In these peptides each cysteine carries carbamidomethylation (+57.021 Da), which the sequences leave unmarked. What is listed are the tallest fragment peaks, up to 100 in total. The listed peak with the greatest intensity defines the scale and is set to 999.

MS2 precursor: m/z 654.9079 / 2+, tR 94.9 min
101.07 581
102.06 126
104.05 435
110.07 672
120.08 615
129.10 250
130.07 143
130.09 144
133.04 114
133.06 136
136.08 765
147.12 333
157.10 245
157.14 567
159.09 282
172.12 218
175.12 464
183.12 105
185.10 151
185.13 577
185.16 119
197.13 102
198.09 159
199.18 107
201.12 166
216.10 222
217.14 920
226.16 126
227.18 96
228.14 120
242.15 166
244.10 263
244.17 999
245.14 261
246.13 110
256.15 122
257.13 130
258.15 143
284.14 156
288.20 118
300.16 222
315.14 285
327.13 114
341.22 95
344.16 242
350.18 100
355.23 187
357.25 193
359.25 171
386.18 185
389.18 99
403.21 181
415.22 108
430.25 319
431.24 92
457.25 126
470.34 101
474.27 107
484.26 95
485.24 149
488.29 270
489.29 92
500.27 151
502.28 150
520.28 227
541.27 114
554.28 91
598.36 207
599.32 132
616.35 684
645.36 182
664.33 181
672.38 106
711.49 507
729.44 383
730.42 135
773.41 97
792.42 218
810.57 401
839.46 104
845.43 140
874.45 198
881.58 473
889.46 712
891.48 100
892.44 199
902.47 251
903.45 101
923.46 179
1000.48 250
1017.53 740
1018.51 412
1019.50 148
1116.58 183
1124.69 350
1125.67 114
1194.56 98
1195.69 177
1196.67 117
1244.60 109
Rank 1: IADQAVLQLLPK - 0.99
Modified residues: none; Molecular formula: C60H105N15O17; Mass error: +15.2 ppm; Explained intensity: 25%; Bond coverage: 9 of 11; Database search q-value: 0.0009; Protein match: Neutral cholesterol ester hydrolase 1 (NCEH1, Q6PIU2); Taxon: Homo sapiens; Neutral mass: 1307.801 Da; Order not shown by the fragments: A5-V6, L7-Q8
Peak labels:
- 147.12: y(1)
- 244.17: y(2)
- 357.25: y(3)
- 470.34: y(4)
- 711.49: y(6)
- 881.58: y(8)
- 1124.69: y(10)
- 598.36: y(11)^2+
- 185.13: b(2)
- 300.16: b(3)
- 839.46: b(8)
- 129.10: y(1)-H2O
- 130.09: y(1)-NH3
- 226.16: y(2)-H2O
- 157.14: a(2)
- 315.14: int(ADQ)
- 341.22: int(VLQ)
- 101.07: immonium Q

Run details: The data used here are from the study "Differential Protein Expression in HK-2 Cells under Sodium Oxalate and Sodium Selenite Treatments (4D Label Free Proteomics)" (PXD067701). This sample is of Homo sapiens origin. The protein sample was treated with trypsin for digestion. The instrument in this experiment was Q Exactive; ions were fragmented by HCD.